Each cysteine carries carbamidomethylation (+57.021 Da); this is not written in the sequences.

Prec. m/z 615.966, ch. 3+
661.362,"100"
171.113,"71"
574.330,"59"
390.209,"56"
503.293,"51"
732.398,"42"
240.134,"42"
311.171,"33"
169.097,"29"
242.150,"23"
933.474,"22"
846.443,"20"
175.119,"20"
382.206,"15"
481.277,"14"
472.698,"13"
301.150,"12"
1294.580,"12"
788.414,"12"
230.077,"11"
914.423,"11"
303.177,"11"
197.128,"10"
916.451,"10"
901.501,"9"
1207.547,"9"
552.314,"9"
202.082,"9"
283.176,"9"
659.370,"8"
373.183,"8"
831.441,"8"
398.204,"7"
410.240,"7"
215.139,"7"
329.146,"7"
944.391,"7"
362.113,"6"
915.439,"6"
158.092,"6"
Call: AVAPAAASGGCSNASALSQR
ID confidence: high
Modifications: only the fixed ones
Chemical formula: C73H124N26O28S
Monoisotopic mass: 1844.8799 Da
Matched intensity: 84%
Cleavages seen: 15 of 19
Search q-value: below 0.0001
Protein match: Sporulation related protein (SPO2925, Q5LPC3)
Location: 185-204
Precursor neutral mass: 1844.876 Da
Residues whose order the peaks leave open: A1-V2, P4-A5, G9-C11
Fragment assignments: 175.119 is y1, 303.177 is y2, 390.209 is y3, 503.293 is y4, 574.330 is y5, 661.362 is y6, 732.398 is y7, 846.443 is y8, 933.474 is y9, 1207.547 is y12, 1294.580 is y13, 171.113 is b2, 242.150 is b3, 410.240 is b5, 481.277 is b6, 552.314 is b7, 158.092 is y1-NH3, 373.183 is y3-NH3, 916.451 is y9-NH3, 169.097 is internal AP, 202.082 is internal SN, 240.134 is internal APA, 301.150 is internal AAAS, 311.171 is internal APAA, 362.113 is internal CSN, 398.204 is internal PAAAS

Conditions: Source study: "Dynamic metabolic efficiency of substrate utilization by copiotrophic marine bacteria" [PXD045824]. Species in the dataset: Alteromonas macleodii and Ruegeria pomeroyi DSS-3. Sample conditions: strain: DSS-3; material: cells; medium: acetate. The digesting enzyme was trypsin. Source instrument: Orbitrap Fusion.